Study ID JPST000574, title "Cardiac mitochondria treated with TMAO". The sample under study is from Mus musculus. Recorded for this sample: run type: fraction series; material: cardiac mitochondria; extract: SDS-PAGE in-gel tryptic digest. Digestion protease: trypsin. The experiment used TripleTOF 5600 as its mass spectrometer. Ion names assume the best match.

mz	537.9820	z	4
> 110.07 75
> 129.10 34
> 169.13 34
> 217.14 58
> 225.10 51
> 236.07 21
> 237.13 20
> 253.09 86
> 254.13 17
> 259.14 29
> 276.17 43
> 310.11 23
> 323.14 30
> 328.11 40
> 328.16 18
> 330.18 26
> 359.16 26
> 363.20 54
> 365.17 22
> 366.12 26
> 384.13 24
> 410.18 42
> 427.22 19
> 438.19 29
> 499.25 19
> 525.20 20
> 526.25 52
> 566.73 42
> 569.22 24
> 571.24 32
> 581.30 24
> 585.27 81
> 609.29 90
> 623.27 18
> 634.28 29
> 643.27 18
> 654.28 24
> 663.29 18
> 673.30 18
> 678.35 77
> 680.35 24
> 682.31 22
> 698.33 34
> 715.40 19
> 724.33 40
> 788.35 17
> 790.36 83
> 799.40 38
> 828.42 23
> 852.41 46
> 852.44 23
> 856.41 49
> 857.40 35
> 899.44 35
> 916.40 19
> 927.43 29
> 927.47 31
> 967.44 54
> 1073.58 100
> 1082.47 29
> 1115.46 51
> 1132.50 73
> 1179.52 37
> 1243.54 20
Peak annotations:
276.17: y2 +TR
363.20: y3 +S
526.25: y4 +Y
673.30: y5 +M(ox)
916.40: y7 +KD
1243.54: y10 +PDD
682.31: b6
259.14: y2-NH3
724.33: y6-CH4SO
1082.47: y9-CH4SO
217.14: a2
110.07: imm(H)
Match: LMDHGQSHPDDKDM(ox)YSTR (confidence 0.90)
Calculated monoisotopic mass: 2147.9001 Da | Mass error: -0.5 ppm | Intensity explained: 19% | Bond coverage: 7 of 17 | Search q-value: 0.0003 | Protein match: MICOS complex subunit Mic27 (Apool, Q78IK4) | Position in protein: 247-264 | Protein's organism: Mus musculus | Measured neutral mass: 2147.899 Da | Order taken from the database: L1-Q6, S7-H8, P9-D11, K12-D13, T17-R18